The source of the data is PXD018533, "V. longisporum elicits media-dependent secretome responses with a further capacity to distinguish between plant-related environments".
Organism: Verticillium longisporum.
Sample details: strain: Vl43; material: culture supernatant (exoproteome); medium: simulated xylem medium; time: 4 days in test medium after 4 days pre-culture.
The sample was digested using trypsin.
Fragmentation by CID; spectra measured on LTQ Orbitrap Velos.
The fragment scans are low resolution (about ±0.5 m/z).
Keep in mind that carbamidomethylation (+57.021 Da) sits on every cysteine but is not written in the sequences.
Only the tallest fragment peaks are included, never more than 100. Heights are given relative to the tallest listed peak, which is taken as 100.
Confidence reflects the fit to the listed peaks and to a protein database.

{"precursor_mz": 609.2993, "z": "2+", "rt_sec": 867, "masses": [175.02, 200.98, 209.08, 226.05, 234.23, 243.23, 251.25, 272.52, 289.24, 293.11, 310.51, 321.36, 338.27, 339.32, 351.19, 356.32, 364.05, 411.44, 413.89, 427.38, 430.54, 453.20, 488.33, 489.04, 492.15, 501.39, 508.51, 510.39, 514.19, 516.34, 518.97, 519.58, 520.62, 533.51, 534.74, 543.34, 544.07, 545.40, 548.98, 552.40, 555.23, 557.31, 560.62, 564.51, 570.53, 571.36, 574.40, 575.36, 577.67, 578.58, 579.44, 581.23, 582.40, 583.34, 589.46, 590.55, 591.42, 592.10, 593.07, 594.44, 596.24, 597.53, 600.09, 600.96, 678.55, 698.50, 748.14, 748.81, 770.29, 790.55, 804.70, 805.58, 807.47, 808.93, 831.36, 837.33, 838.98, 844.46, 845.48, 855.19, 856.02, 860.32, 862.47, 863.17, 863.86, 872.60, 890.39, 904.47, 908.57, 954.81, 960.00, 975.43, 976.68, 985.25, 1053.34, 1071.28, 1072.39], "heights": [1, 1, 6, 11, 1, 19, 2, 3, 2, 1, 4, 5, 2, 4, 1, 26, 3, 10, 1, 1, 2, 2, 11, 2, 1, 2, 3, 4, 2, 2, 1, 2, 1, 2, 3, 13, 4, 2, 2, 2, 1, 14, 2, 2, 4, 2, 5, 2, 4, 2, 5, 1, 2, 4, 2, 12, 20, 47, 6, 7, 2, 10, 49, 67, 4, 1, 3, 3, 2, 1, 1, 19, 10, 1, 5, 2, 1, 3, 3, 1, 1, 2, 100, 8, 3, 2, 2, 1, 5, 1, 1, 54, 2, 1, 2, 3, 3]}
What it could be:
#1 NQIGGHAETYK (99%)
Calculated mass: 1216.5836 Da
Mass error: +0.3 ppm
Explained intensity: 51%
Bond coverage: 7 of 10
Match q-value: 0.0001
Observed mass: 1216.584 Da
Order not fixed by the main ion series: G5-A7, Y10-K11
Peak identities: b2-NH3 (226.05), b2 (243.23), b3-NH3 (339.32), b3 (356.32), y3 (411.44), y9^2 (488.33), y10-H2O^2 (543.34), y10^2 (552.40), a6 (579.44), b6-H2O (589.46), y5-NH3 (594.44), precursor-H2O^2 (600.09), b7 (678.55), y7 (805.58), b8 (807.47), y8-H2O (844.46), y8-NH3 (845.48), y8 (862.47), b9 (908.57), y9 (975.43)